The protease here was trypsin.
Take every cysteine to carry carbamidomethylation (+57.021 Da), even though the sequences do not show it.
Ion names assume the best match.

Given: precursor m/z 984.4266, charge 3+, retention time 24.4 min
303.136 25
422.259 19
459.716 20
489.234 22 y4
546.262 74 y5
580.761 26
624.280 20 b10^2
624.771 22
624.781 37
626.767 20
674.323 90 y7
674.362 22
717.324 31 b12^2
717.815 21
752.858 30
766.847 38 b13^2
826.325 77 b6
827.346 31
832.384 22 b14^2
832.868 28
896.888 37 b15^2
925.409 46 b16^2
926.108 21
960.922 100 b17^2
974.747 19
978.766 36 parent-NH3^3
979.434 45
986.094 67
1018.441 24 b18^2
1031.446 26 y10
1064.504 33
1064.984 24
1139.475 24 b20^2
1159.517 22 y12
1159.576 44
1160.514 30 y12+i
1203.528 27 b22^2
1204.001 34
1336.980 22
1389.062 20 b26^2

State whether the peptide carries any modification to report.
Yes, record phosphorylation on Y4.

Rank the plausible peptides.
RPQY[Phospho]SNPPVQGEVMEGADNQGAGEQGR
Probability: 0.98

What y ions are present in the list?
y4, y5, y7, y10 and y12.